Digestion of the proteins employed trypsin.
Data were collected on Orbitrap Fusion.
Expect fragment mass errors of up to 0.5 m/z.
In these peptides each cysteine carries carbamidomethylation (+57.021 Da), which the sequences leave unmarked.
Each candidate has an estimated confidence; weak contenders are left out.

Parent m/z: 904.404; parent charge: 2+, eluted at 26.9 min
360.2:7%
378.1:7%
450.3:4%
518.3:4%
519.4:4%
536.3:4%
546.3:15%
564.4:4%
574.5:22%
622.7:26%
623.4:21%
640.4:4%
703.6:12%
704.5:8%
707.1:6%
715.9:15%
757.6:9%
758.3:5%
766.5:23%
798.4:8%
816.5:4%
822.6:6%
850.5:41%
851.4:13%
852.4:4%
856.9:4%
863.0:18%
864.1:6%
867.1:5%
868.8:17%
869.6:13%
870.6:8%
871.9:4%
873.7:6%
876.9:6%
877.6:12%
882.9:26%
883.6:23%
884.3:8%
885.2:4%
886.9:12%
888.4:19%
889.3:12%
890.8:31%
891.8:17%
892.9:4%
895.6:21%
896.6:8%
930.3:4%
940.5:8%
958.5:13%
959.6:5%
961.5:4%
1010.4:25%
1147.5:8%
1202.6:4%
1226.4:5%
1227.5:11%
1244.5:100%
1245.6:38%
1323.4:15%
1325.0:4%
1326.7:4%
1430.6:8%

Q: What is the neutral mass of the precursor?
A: 1806.793 Da [(m/z − 1.00728) × 2].

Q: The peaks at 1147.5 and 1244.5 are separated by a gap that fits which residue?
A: The peaks are 97.0 apart, matching proline (P) with residue mass 97.1.

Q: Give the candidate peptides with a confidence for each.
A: LYTWPHCPFCNNAK
Reliability: 0.99

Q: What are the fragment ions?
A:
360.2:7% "b3-H2O"
378.1:7% "b3"
450.3:4% "n/a"
518.3:4% "n/a"
519.4:4% "n/a"
536.3:4% "a4"
546.3:15% "b4-H2O"
564.4:4% "b4"
574.5:22% "y9++"
622.7:26% "y10++"
623.4:21% "n/a"
640.4:4% "n/a"
703.6:12% "n/a"
704.5:8% "n/a"
707.1:6% "n/a"
715.9:15% "y11++"
757.6:9% "y12-H2O++"
758.3:5% "n/a"
766.5:23% "y12++"
798.4:8% "b6"
816.5:4% "n/a"
822.6:6% "n/a"
850.5:41% "y7"
851.4:13% "y7 13C"
852.4:4% "n/a"
856.9:4% "n/a"
863.0:18% "n/a"
864.1:6% "n/a"
867.1:5% "n/a"
868.8:17% "n/a"
869.6:13% "n/a"
870.6:8% "n/a"
871.9:4% "n/a"
873.7:6% "n/a"
876.9:6% "n/a"
877.6:12% "n/a"
882.9:26% "n/a"
883.6:23% "n/a"
884.3:8% "n/a"
885.2:4% "n/a"
886.9:12% "n/a"
888.4:19% "n/a"
889.3:12% "n/a"
890.8:31% "n/a"
891.8:17% "n/a"
892.9:4% "n/a"
895.6:21% "precursor-H2O++"
896.6:8% "n/a"
930.3:4% "n/a"
940.5:8% "b7-H2O"
958.5:13% "b7"
959.6:5% "b7 13C"
961.5:4% "n/a"
1010.4:25% "y8"
1147.5:8% "y9"
1202.6:4% "b9"
1226.4:5% "n/a"
1227.5:11% "y10-NH3"
1244.5:100% "y10"
1245.6:38% "y10 13C"
1323.4:15% "n/a"
1325.0:4% "n/a"
1326.7:4% "n/a"
1430.6:8% "y11"

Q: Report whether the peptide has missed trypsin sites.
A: Zero missed sites.

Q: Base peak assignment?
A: mz=1244.5; ion=y10; description=the last 10 residues (PHCPFCNNAK), charge 1+

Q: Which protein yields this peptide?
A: Glutaredoxin (grxC, A0A6N3HK20), residues 6 to 19.